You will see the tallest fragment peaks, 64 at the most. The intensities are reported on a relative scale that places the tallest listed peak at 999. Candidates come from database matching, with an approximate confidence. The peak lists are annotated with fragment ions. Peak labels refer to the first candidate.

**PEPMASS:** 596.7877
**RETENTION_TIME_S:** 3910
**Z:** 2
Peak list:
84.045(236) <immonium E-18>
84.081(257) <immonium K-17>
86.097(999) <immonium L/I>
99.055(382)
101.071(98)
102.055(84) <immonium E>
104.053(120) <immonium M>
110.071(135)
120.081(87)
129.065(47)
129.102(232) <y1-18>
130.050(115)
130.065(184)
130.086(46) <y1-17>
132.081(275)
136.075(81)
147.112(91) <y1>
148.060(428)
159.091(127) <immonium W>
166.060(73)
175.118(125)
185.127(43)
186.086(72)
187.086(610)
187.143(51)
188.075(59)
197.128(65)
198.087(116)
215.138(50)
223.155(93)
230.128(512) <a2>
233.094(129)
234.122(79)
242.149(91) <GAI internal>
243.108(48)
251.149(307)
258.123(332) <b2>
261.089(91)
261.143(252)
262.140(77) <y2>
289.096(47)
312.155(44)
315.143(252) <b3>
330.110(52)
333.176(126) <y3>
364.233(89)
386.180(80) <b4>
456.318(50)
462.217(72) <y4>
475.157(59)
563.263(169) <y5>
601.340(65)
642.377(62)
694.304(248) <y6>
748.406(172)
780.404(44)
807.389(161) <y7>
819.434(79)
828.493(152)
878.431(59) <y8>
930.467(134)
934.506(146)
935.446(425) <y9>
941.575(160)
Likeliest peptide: AWGAIMTEADK
How sure: firm
Mods: none; Formula: C52H81N13O17S; Theoretical neutral mass: 1191.5594 Da; Error: +1.2 ppm; Explained intensity: 47%; Cleavages seen: 9 of 10; Order not fixed by the main ion series: A1-W2

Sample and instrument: This sample is of Homo sapiens origin. Experimental condition: material: brain tissue, Brodmann area 39; extract: sarkosyl-insoluble fraction; clinical group: progressive supranuclear palsy. For digestion, trypsin was used. Tandem mass spectra were obtained on Q Exactive HF by means of HCD fragmentation.